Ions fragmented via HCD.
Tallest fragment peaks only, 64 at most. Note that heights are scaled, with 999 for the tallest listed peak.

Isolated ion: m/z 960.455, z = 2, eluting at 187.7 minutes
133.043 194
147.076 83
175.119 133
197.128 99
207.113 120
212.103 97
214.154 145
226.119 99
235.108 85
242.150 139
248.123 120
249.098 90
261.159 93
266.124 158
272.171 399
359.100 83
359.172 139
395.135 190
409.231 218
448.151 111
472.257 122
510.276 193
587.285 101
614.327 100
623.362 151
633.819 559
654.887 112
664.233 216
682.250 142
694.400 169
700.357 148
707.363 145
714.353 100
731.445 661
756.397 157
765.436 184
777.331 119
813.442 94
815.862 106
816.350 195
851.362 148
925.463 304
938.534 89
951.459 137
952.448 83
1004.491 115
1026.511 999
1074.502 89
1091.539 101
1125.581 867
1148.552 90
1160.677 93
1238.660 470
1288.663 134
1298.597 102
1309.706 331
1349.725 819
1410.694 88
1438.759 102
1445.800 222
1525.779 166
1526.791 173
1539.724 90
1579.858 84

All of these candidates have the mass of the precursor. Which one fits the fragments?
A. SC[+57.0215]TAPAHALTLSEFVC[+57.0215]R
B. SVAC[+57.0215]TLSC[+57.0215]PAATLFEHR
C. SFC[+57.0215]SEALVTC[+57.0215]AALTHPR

Answer: C

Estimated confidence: 99%
Annotated peaks: 133.04 [C(cam) immonium]; 175.12 [y1]; 207.11 [a2]; 235.11 [b2]; 272.17 [y2]; 395.14 [b3]; 409.23 [y3]; 448.15 [C[+57.0215]SEA internal]; 510.28 [y4]; 623.36 [y5]; 664.23 [b6-H2O]; 682.25 [b6]; 694.40 [y6]; 765.44 [y7]; 777.33 [b7-H2O]; 815.86 [b15-H2O 2+]; 925.46 [y8]; 951.46 [p-H2O 2+]; 1026.51 [y9]; 1125.58 [y10]; 1238.66 [y11]; 1309.71 [y12]; 1438.76 [y13]; 1525.78 [y14]; 1526.79 [y14 13C]